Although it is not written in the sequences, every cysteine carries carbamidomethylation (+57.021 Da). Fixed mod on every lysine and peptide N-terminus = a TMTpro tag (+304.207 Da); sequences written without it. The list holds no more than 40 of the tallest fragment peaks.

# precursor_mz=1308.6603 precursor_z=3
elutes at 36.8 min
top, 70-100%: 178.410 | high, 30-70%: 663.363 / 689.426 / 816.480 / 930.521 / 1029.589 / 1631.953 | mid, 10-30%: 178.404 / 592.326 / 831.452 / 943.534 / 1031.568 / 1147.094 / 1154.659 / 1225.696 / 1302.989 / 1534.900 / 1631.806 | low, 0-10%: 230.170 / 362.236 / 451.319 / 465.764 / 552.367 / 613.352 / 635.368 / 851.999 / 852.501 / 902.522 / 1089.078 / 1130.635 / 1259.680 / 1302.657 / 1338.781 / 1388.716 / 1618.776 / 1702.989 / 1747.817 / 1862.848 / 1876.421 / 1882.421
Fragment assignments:
b1 362.236
y1 451.319
y2 552.367
b3 592.326
y8++ 613.352
a4 635.368
b4 663.363
y3 689.426
y12++ 816.480
b6 831.452
y13++ 851.999
y13++ isotope 852.501
y14++ 902.522
b7 930.521
b8 1029.589
y16++ 1031.568
y17++ 1089.078
b9 1130.635
y7 1154.659
y8 1225.696
b10 1259.680
prec-H2O+++ 1302.657
prec-NH3+++ 1302.989
y9 1338.781
b11 1388.716
y11 1534.900
y12 1631.953
y13 1702.989
b14 1747.817
b15 1862.848
Proposed peptides:
1. GTEAPAVVTEEEDDDEETAPPVIAPRPDHTK 0.99
Modifications: only the fixed ones
Elemental formula: C156[13C]14H269N39[15N]4O62
Monoisotopic mass: 3922.9569 Da
Matched intensity: 72%
Protein: Serine/threonine-protein kinase PAK 2 (PAK2, Q13177)
Organism: Homo sapiens
Order not shown by the fragments: T2-E3, P5-A6, E12-D14, P21-V22, P25-D28

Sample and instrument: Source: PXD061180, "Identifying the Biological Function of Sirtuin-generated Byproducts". Sample source (organism): Homo sapiens. Recorded for this sample: strain: HCT116; material: cell lysate; extract: soluble fraction after 48-58 °C heat gradient; multiplexed treatments: water control, O-acetyl-ADP-ribose, ADP-ribose, nicotinamide, NAD, AMP (1 mM each). enzyme=trypsin. The mass spectrometer used was Orbitrap Fusion Lumos, with HCD as the fragmentation method.